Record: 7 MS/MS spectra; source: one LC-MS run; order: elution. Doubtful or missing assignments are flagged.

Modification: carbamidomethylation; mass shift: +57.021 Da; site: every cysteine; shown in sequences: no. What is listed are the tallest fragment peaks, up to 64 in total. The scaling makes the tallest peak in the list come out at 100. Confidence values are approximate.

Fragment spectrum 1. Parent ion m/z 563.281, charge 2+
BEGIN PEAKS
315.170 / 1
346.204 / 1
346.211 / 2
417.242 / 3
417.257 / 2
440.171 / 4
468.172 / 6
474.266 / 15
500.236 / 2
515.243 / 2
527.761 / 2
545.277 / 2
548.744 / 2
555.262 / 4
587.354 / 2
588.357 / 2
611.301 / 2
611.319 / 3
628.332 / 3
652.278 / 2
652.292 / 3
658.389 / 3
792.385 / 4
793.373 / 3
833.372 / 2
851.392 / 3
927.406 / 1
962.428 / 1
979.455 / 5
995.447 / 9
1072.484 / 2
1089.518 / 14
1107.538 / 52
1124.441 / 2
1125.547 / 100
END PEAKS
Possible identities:
1) KADEALGAAQK and an aluminium ion in place of three protons (+23.958 Da), position not fixed by the fragments, probability 90%
Marked peaks:
| m/z | ion |
|---|---|
| 346.21 | y3+ |
| 417.24 | y4+ |
| 474.27 | y5+ |
| 587.35 | y6+ |
| 658.39 | y7+ |
| 315.17 | b3+ |
| 468.17 | b4+ |
| 652.29 | b6+ |
| 851.39 | b9+ |
| 979.46 | b10+ |
| 793.37 | y8-H2O+ |
| 833.37 | b9-H2O+ |
| 962.43 | b10-NH3+ |

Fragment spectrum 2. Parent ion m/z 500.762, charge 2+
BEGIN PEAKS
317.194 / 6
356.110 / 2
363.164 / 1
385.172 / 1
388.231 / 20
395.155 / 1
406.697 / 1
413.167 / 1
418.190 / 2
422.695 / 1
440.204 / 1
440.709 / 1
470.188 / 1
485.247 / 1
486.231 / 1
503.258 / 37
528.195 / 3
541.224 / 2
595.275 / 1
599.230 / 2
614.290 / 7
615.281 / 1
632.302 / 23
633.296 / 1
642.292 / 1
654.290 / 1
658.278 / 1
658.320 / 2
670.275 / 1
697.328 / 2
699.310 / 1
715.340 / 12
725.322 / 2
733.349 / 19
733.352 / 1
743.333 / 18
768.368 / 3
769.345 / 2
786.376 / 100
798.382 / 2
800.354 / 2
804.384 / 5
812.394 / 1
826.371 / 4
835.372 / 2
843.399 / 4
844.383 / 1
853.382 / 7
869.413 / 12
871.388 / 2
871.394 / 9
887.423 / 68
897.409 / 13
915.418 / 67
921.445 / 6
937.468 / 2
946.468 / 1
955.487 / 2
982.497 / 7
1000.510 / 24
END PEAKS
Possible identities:
1) LTAT(-h2o)EDAAAR, probability 80%
Marked peaks:
| m/z | ion |
|---|---|
| 317.19 | y3+ |
| 388.23 | y4+ |
| 503.26 | y5+ |
| 632.30 | y6+ |
| 715.34 | y7+ |
| 786.38 | y8+ |
| 887.42 | y9+ |
| 485.25 | y5-H2O+ |
| 486.23 | y5-NH3+ |
| 614.29 | y6-H2O+ |
| 697.33 | y7-H2O+ |
| 768.37 | y8-H2O+ |
| 769.35 | y8-NH3+ |
| 869.41 | y9-H2O+ |
| 595.28 | b6-H2O+ |
| 1000.51 | precursor+ |
| 385.17 | int(TAT(-h2o)E) |

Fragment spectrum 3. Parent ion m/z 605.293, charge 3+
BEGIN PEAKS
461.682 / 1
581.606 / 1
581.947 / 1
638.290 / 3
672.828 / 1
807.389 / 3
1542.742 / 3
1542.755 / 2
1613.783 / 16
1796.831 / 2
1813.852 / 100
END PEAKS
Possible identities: no reliable match

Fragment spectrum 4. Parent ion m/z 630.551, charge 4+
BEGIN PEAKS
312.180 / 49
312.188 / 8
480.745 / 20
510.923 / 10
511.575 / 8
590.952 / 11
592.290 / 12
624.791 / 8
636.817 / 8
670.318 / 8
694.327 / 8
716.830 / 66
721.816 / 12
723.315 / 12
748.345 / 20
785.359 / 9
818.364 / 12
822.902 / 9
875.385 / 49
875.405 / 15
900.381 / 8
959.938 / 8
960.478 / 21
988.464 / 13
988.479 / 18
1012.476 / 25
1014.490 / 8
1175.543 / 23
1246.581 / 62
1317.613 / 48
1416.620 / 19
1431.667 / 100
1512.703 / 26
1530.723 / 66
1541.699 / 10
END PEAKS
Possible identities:
1) YLTHSSEGIVN(deam)AAYLNDKDDHR, probability 90%
Marked peaks:
| m/z | ion |
|---|---|
| 312.18 | y2+ |
| 670.32 | y5+ |
| 785.36 | y6+ |
| 1012.48 | y8+ |
| 1175.54 | y9+ |
| 1246.58 | y10+ |
| 1317.61 | y11+ |
| 716.83 | y12++ |
| 822.90 | y14++ |
| 748.35 | y20+++ |
| 818.36 | b7+ |
| 875.39 | b8+ |
| 988.48 | b9+ |
| 960.48 | a9+ |

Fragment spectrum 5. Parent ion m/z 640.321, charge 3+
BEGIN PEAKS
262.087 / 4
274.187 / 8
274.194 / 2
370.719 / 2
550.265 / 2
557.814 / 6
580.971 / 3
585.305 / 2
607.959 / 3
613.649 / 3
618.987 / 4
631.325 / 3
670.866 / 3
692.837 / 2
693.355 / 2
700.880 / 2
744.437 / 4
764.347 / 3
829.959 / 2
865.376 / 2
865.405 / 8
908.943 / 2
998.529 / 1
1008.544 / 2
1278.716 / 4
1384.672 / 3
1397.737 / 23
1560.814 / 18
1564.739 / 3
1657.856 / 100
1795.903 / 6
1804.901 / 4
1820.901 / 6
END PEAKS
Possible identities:
1) NM(ox)PYGPEVIREDLDVR, probability 90%
Marked peaks:
| m/z | ion |
|---|---|
| 274.19 | y2+ |
| 557.81 | y9++ |
| 670.87 | y11++ |
| 1397.74 | y12+ |
| 1560.81 | y13+ |
| 1657.86 | y14+ |
| 1804.90 | y15+ |
| 262.09 | b2+ |
| 998.53 | y8-NH3+ |
| 618.99 | precursor-CH4SO+++ |

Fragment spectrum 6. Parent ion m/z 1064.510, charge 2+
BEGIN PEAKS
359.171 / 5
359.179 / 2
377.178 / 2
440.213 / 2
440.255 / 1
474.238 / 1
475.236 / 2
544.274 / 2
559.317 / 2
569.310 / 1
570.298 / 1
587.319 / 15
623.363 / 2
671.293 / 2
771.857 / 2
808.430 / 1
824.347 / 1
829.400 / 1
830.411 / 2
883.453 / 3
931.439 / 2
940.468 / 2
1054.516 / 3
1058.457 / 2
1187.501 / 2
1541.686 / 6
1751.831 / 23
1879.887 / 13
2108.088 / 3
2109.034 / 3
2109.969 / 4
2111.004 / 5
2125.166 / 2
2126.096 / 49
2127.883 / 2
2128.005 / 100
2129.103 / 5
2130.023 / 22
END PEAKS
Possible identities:
1) FTQPLPTGVEAYW(diox)TGDWK, probability 20%
2) FTQPLPTGVEAYWTGDW(diox)K, probability 20%
The peaks do not settle the modification site.
Marked peaks (top candidate):
| m/z | ion |
|---|---|
| 824.35 | y6+ |
| 1058.46 | y8+ |
| 1187.50 | y9+ |
| 1541.69 | y13+ |
| 1751.83 | y15+ |
| 1879.89 | y16+ |
| 377.18 | b3+ |
| 474.24 | b4+ |
| 587.32 | b5+ |
| 931.44 | y16-H2O++ |
| 359.17 | b3-H2O+ |
| 569.31 | b5-H2O+ |
| 570.30 | b5-NH3+ |
| 2128.01 | precursor+ |

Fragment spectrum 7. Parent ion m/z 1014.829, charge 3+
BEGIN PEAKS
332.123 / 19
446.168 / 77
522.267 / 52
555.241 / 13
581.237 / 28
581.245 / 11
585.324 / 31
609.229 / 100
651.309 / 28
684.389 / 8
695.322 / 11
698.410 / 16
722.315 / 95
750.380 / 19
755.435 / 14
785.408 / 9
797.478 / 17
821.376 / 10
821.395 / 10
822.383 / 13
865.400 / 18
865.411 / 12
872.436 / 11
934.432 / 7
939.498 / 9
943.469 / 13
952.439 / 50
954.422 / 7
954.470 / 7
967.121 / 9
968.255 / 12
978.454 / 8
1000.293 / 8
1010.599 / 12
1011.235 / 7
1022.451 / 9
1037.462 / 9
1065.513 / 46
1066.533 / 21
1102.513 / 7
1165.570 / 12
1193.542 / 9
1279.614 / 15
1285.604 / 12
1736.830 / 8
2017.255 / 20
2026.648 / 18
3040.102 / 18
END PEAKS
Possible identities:
1) AN(-nh3)YNYIVDTGVIVADTADVLSDVEAEFR, probability 55%
2) ANYN(-nh3)YIVDTGVIVADTADVLSDVEAEFR, probability 15%
The peaks do not settle the modification site.
Marked peaks (top candidate):
| m/z | ion |
|---|---|
| 522.27 | y4+ |
| 651.31 | y5+ |
| 750.38 | y6+ |
| 865.40 | y7+ |
| 952.44 | y8+ |
| 1065.51 | y9+ |
| 1279.61 | y11+ |
| 1736.83 | y16+ |
| 332.12 | b3+ |
| 446.17 | b4+ |
| 609.23 | b5+ |
| 722.32 | b6+ |
| 821.38 | b7+ |
| 1037.46 | b9+ |
| 1193.54 | b11+ |
| 934.43 | y8-H2O+ |
| 581.24 | a5+ |

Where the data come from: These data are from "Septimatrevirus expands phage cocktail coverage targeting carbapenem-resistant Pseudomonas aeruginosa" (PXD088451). Proteins extracted in SDT buffer at 95°C, FASP digestion with trypsin, peptides extracted with formic acid/acetonitrile into PEG-preloaded vials; nanoLC (RSLC, 2-column, 108 min) DDA on timsTOF HT. The digesting enzyme was trypsin. Data acquired on timsTOF HT.